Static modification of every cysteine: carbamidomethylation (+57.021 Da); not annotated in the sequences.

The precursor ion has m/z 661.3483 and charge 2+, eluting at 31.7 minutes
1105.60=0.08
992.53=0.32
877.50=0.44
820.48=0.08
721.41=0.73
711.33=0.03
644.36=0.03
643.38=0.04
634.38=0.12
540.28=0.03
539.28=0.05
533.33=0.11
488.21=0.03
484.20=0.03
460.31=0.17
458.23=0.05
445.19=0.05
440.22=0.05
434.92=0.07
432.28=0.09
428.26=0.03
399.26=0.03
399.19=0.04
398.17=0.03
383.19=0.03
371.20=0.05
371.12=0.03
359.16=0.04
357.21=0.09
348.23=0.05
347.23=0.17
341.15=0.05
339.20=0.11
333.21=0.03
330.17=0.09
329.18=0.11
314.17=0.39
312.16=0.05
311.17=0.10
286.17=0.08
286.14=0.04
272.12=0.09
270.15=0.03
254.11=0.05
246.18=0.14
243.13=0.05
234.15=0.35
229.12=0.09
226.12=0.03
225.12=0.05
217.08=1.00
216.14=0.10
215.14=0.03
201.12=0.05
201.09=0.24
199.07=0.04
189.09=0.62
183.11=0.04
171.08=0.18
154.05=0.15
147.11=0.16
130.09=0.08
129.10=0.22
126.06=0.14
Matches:
1. SELN(+0.98)GVSTTSVVK (99%)
Formula: C55H96N14O23; Calculated mass: 1320.6773 Da; Mass error: +3.6 ppm; Taxon: Homo sapiens; Order taken from the database: S1-E2, S10-V11
Ion assignments: y1-H2O (129.10), y1-NH3 (130.09), y1 (147.11), a2 (189.09), b2-H2O (199.07), internal LN(+0.98)-CO (201.12), internal EL-CO (215.14), b2 (217.08), internal EL-H2O (225.12), internal LN(+0.98) (229.12), internal EL (243.13), y2 (246.18), internal N(+0.98)GV (272.12), internal LN(+0.98)G (286.14), internal SVV (286.17), b3-H2O (312.16), b3 (330.17), internal N(+0.98)GVS (359.16), y4 (432.28), b4 (445.19), b5-H2O (484.20), y5 (533.33), y6 (634.38), y7 (721.41), y8 (820.48), y9 (877.50), y10 (992.53), y11 (1105.60)

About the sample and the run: The sample under study is from Homo sapiens. Fragmentation: HCD.